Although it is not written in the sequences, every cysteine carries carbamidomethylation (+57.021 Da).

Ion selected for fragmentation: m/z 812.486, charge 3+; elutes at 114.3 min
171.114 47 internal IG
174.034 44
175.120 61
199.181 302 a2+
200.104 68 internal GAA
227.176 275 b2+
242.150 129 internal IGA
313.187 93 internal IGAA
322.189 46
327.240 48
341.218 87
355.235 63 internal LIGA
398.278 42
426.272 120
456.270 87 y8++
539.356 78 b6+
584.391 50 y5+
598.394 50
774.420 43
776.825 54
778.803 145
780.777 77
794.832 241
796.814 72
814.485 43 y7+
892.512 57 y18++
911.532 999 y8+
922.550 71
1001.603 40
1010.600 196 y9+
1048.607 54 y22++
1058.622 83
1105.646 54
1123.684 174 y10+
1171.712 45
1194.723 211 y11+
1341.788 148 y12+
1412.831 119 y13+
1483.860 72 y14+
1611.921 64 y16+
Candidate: LLIGAALTAGAAAFALVPTEALRPK
Est. probability: 99%
Mods: none
Bond coverage: 14 of 24
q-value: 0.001
Protein match: CR008 protein (CHLRE_03g169900v5, Q84X79)
Position in protein: 133-157
Stretches of unproven order: G4-A6, T8-A9, G10-A11, T19-E20, A21-K25

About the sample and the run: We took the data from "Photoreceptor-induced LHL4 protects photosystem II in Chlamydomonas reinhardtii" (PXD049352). The sample derives from Chlamydomonas reinhardtii. The protease here was trypsin. The data come from Orbitrap Exploris 480.